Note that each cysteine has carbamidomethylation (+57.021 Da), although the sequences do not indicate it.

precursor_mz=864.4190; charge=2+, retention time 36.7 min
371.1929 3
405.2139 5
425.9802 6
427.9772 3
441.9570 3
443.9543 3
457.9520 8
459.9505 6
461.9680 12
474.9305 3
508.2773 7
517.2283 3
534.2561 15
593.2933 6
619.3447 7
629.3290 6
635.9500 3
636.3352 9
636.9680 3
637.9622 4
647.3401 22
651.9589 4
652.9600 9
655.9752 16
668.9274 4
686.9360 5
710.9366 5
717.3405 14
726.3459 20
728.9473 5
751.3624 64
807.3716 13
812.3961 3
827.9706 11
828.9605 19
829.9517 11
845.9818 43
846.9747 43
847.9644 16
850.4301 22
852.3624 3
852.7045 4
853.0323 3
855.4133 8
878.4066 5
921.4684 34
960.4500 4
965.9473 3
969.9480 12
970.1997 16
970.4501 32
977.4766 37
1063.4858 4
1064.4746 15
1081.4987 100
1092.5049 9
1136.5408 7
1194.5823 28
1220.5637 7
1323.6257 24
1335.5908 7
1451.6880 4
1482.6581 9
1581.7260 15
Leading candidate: YLQEICAVDQDFVK
How sure: near certain
Mods: only the fixed ones
Calculated monoisotopic mass: 1726.8236 Da
Mass error: -0.1 ppm
Bonds covered: 12 of 13
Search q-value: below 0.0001
From protein: Elongation factor Ts (tsf, P64054)
Annotation: 508.2773 = y4+ | 636.3352 = y5+ | 751.3624 = y6+ | 850.4301 = y7+ | 921.4684 = y8+ | 1081.4987 = y9+ | 1194.5823 = y10+ | 1323.6257 = y11+ | 1451.6880 = y12+ | 726.3459 = y12++ | 405.2139 = b3+ | 534.2561 = b4+ | 647.3401 = b5+ | 807.3716 = b6+ | 878.4066 = b7+ | 977.4766 = b8+ | 1092.5049 = b9+ | 1220.5637 = b10+ | 1335.5908 = b11+ | 1482.6581 = b12+ | 1581.7260 = b13+ | 1063.4858 = y9-H2O+ | 1064.4746 = y9-NH3+ | 717.3405 = y12-H2O++ | 517.2283 = b4-NH3+ | 629.3290 = b5-H2O+ | 960.4500 = b8-NH3+ | 619.3447 = a5+ | 855.4133 = prec-H2O++ | 371.1929 = internal LQE

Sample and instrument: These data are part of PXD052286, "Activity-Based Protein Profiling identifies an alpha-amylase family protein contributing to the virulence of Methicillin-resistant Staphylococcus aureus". In terms of species, the sample is from Staphylococcus aureus. The sample: strain: USA300 JE2; material: cells; medium: tryptic soy agar with 100 mM MgCl2; time: 24 h growth; extract: streptavidin enrichment of probe-labelled proteins. Enzyme: trypsin. Instrument: LTQ Orbitrap, CID.